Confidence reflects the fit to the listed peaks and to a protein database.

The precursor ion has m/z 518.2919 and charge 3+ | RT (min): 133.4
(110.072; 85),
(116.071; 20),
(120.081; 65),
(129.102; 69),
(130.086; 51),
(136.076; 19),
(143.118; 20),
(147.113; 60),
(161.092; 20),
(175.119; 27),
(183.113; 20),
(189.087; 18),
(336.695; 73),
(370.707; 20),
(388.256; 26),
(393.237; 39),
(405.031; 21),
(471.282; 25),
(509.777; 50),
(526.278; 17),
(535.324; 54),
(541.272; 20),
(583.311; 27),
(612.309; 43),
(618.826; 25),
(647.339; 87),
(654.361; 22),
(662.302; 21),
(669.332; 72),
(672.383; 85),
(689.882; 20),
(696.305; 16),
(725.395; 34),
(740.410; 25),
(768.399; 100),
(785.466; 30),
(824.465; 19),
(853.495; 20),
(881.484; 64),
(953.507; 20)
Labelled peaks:
imm(H)	110.072
imm(F)	120.081
y1-H2O	129.102
y1-NH3	130.086
y1	147.113
y6++	336.695
y4	388.256
y7++	393.237
y9++	471.282
b10++	509.777
y5	535.324
b11++	583.311
b6	612.309
b12++	618.826
b13++	647.339
b7	669.332
y6	672.383
a8	740.410
b8	768.399
y7	785.466
a9	853.495
b9	881.484
Potential peptides: {"SGRPVDGVIHFAGLK": "high"}
Modified residues: none
Formula: C70H113N21O19
Bond coverage: 9 of 14
Order not fixed by the main ion series: S1-D6

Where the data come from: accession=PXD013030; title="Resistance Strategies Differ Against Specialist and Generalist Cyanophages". The protease used was trypsin. Mass spectrometer Q Exactive, fragmentation HCD.